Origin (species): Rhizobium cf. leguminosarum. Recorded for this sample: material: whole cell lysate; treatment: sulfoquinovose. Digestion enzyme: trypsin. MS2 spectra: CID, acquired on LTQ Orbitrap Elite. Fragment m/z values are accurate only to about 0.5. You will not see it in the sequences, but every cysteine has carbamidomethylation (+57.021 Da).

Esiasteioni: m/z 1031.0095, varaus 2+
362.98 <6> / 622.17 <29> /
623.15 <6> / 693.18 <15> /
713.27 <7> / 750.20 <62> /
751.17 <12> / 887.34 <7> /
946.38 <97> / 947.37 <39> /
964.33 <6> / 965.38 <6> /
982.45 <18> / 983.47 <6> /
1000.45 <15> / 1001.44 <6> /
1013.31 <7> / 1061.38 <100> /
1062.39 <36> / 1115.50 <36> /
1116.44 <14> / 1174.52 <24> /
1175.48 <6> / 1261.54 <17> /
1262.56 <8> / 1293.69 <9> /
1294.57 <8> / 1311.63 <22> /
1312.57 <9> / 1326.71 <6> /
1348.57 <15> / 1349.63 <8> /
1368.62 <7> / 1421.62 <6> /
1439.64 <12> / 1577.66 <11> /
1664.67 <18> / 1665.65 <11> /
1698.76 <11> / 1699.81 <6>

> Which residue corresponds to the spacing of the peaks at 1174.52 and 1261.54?
The observed gap, 87.02, agrees with the residue mass of serine (S), 87.03.

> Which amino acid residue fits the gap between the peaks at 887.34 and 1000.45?
Gap of 113.11 observed, consistent with residue mass 113.08 for leucine or isoleucine (L/I).

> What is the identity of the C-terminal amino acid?
Arginine (R)

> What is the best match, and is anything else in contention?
{"IAVISNDSSIDPVGACVGMR": "99%"}

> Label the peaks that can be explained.
1061.38: y10
946.38: y9
750.20: y7
947.37: y9+i
1115.50: b11
1062.39: y10+i
622.17: y5
1174.52: y11
1311.63: b13
1664.67: y16
982.45: b10-18
1261.54: y12
1348.57: y13
1000.45: b10
693.18: y6
1116.44: b11+i
1439.64: b15
751.17: y7+i
1698.76: b17
1665.65: y16+i
1577.66: y15
1293.69: b13-18
1312.57: b13+i
1262.56: y12+i
1349.63: y13+i
713.27: b7
1368.62: b14
887.34: b9
362.98: y3
623.15: y5+i
1421.62: b15-18
1001.44: b10+i
1175.48: y11+i
1699.81: b17+i

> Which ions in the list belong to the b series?
b7, b9, b10, b11, b13, b14, b15 and b17.

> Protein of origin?
Transcription termination/antitermination protein NusA (nusA, A0A7W9ZTI8, Rhizobium leguminosarum), residues 240 to 259 (not unique: other genes encoding it, 1).

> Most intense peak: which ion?
m/z 1061.38 is identified as y10, representing the last 10 residues (DPVGACVGMR), charge 1+.